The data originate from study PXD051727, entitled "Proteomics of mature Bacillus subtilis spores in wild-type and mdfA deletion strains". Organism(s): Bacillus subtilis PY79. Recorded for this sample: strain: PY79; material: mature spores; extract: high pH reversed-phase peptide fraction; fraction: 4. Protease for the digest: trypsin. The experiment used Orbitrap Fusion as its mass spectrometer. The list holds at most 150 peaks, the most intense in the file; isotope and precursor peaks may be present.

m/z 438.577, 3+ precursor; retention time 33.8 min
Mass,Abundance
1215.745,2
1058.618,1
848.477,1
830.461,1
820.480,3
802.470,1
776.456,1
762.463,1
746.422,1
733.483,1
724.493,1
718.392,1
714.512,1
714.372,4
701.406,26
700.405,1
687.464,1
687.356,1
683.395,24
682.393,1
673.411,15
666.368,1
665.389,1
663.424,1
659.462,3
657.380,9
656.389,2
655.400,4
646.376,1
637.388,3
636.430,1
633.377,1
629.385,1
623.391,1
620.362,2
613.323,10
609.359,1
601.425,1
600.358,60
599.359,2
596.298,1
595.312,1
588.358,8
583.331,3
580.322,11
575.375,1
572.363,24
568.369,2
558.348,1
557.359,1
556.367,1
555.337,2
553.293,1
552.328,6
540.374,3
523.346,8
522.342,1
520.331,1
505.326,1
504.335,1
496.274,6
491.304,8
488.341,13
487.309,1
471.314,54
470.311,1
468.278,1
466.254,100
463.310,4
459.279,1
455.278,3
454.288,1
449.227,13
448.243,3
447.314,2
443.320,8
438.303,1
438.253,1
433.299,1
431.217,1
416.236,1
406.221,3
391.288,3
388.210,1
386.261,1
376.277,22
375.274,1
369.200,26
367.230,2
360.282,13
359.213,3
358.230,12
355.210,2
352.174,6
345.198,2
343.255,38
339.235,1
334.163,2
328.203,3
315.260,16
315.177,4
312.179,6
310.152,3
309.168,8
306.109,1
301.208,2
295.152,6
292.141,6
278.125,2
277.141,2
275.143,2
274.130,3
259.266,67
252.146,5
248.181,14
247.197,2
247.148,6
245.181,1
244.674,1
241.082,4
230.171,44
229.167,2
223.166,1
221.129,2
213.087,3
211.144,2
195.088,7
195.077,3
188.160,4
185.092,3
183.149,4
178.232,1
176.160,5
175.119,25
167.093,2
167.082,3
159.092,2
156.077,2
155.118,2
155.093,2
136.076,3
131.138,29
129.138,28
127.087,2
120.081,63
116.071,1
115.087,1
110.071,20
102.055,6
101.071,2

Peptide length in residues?
Length: 9 residues.

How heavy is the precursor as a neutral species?
It is 1312.709 Da, since (m/z − 1.00728) × 3 gives that value.

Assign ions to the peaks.
175.119: y1+; 312.179: y2+; 369.200: y3+; 466.254: y4+; 613.323: y5+; 714.372: y6+; 343.255: b1+; 471.314: b2+; 600.358: b3+; 701.406: b4+; 848.477: b5+; 295.152: y2-NH3+; 352.174: y3-NH3+; 448.243: y4-H2O+; 449.227: y4-NH3+; 596.298: y5-NH3+; 454.288: b2-NH3+; 583.331: b3-NH3+; 683.395: b4-H2O+; 830.461: b5-H2O+; 315.260: a1+; 443.320: a2+; 572.363: a3+; 673.411: a4+; 820.480: a5+; 167.093: internal GH-CO; 195.088: internal GH; 292.141: internal PGH; 101.071: immonium Q; 102.055: immonium E; 110.071: immonium H; 120.081: immonium F; 230.171: intact tag; 129.138: tag reporter; 131.138: tag reporter

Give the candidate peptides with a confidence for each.
[+229.1629]-IQETFPGHR
Conf.: firm, 99%
Next best: n/a

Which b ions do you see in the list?
b1, b2, b3, b4 and b5.

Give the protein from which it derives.
Inositol-1-monophosphatase (suhB, Q45499), residues 57 to 65.